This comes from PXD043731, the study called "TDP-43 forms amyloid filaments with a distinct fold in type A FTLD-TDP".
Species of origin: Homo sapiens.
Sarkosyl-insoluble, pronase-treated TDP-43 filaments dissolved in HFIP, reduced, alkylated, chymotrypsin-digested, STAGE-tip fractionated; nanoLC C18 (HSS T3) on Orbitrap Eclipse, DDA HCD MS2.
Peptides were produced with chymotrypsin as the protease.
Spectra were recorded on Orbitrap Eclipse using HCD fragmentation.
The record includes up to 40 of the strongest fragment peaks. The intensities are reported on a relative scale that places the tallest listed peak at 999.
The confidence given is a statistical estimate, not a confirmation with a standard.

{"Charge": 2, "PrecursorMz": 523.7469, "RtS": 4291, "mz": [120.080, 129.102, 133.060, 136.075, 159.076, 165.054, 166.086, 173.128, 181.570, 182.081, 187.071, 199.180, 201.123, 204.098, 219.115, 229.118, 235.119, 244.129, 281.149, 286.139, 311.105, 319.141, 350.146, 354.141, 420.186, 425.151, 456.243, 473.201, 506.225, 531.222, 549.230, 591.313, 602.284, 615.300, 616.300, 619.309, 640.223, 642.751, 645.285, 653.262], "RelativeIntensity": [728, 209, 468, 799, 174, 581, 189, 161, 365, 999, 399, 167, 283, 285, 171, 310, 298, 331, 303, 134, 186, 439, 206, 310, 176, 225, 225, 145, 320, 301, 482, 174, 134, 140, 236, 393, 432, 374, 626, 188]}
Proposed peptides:
1. IDLNYM[+15.9949]VY (secure)
Mods: oxidation on M6 | Calculated mass: 1045.4790 Da | Precursor mass error: +0.2 ppm | Bond coverage: 5 of 7 | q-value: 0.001 | Protein match: Glyceraldehyde-3-phosphate dehydrogenase (GAPDH, P04406) | Species: Homo sapiens | Neutral mass: 1045.479 Da | Stretches of unproven order: I1-D2, L3-N4
Annotated peaks: 136.075 is Y immonium; 182.081 is y1; 201.123 is a2; 229.118 is b2; 281.149 is y2; 425.151 is NYM[+15.9949] internal; 456.243 is b4; 506.225 is DLNY internal; 591.313 is a5; 602.284 is b5-NH3; 619.309 is b5